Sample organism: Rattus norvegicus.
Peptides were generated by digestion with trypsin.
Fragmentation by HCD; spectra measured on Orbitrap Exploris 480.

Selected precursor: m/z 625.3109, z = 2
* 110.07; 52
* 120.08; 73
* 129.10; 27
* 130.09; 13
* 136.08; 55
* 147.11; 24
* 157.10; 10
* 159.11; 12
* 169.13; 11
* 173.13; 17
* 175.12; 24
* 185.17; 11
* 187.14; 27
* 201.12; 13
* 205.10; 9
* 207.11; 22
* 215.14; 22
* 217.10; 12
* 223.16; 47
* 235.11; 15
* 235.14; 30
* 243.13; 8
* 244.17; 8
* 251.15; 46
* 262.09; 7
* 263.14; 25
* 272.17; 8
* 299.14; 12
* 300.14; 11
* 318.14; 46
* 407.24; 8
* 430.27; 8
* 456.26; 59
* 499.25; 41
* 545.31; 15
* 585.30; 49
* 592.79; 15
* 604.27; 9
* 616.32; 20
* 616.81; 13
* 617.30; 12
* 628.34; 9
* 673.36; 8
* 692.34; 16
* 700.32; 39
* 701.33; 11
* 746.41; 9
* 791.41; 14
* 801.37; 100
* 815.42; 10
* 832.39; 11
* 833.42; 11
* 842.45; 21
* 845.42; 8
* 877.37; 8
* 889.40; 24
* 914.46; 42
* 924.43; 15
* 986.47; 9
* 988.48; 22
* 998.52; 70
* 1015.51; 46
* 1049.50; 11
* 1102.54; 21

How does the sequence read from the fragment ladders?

The precursor, m/z 625.3109 with charge state 2+, has neutral mass 1248.607 Da.

With water plus a proton (19.018) as the starting point, the y ladder from the C-terminus reads:
y1 175.12: +156.10 = R
y2 272.17: +97.05 = P
y4 456.26: +184.09 = tentatively P + S, order unknown
y5 585.30: +129.04 = E
y6 700.32: +115.02 = D
y7 801.37: +101.05 = T
y8 914.46: +113.09 = L/I
y9 1015.51: +101.05 = T
y10 1102.54: +87.03 = S
How far from the last y ion to MH+? 147.07 = F

So far the sequence reads FSTLTDE<gap 184.09>PR, with masses in place of the unread parts. L stands for leucine or isoleucine, which have the same mass.

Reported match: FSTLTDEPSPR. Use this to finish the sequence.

PS accounts for the 184.09 gap (calc. 184.085).
Whole peptide: calculated 1248.599 Da, measured 1248.607.

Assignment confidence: very strong
Fragment matches:
175.12 y1+ +R
272.17 y2+ +P
456.26 y4+ +PS
585.30 y5+ +E
700.32 y6+ +D
801.37 y7+ +T
914.46 y8+ +L
1015.51 y9+ +T
1102.54 y10+ +S
235.11 b2+ +FS
499.25 y9-H2O++
217.10 b2-H2O+
318.14 b3-H2O+
207.11 a2+
187.14 int(TL-CO)
215.14 int(TL)
120.08 imm(F)